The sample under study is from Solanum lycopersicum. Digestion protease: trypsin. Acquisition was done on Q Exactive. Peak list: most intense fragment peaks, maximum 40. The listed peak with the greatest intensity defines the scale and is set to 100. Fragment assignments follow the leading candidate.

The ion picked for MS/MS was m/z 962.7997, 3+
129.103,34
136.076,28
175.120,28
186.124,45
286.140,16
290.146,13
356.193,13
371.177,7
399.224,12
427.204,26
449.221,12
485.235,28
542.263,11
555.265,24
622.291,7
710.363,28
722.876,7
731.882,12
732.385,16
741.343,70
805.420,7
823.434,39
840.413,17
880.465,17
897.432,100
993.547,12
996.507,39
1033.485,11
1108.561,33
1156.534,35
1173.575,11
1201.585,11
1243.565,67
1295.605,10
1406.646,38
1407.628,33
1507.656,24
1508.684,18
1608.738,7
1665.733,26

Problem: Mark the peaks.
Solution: 136.076 immonium Y, 175.120 y1+, 186.124 internal GK, 286.140 internal GID, 290.146 y2+, 356.193 b4+, 371.177 y5++, 399.224 internal IGID, 427.204 y3+, 449.221 y7++, 485.235 b5+, 542.263 b6+, 555.265 y4+, 622.291 y10++, 731.882 b16-H2O++, 732.385 b16-NH3++, 741.343 y5+, 805.420 b9-H2O+, 823.434 b9+, 840.413 y6+, 880.465 b10+, 897.432 y7+, 993.547 b11+, 996.507 y8+, 1108.561 b12+, 1156.534 y9+, 1201.585 y22++, 1243.565 y10+, 1406.646 y11+, 1507.656 y12+, 1608.738 y13+, 1665.733 y14+

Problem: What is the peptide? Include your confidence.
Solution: [+42.0106]-AGKGEGPAIGIDLGTTYSC[+57.0215]VGVWQHDR (high, 99%)

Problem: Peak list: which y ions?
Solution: y1, y2, y3, y4, y5, y6, y7, y8, y9, y10, y11, y12, y13, y14 and y22.